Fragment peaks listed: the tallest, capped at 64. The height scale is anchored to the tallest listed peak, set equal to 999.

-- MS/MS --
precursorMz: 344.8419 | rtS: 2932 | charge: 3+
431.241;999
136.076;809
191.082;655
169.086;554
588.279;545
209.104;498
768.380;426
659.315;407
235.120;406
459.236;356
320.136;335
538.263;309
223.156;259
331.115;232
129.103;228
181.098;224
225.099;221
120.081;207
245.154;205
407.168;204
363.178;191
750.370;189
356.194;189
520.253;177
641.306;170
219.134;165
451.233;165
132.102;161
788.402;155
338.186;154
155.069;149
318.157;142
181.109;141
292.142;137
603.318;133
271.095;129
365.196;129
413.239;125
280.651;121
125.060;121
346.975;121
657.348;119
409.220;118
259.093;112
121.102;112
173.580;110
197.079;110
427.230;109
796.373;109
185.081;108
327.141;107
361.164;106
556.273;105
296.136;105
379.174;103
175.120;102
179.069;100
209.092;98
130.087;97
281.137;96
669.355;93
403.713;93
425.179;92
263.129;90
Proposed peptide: EPHIEAHSL [almost certain]
Backbone bonds with an ion: 7 of 8; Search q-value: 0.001; Protein match: AT-rich interactive domain-containing protein 4A (ARID4A, P29374); Protein positions: 820-828; Species: Homo sapiens; Neutral mass: 1031.504 Da; Order taken from the database: E1-P2
Matched peaks:
- 588.28: b5-H2O
- 659.32: b6-H2O
- 459.24: b4-H2O
- 538.26: y5-H2O
- 356.19: y3
- 219.13: y2
- 451.23: HIEA internal
- 132.10: y1
- 788.40: y7-H2O
- 338.19: y3-H2O
- 409.22: y4-H2O
- 173.58: b3-H2O^2
- 427.23: y4
- 796.37: b7-H2O
- 556.27: y5
- 296.14: AHS internal
- 209.09: b2-H2O
- 669.36: y6
- 403.71: y7^2
- 425.18: EAHS internal

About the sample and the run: The sample was sourced from Homo sapiens. The peptides were analyzed without enzymatic digestion. The peptides were measured on orbitrap.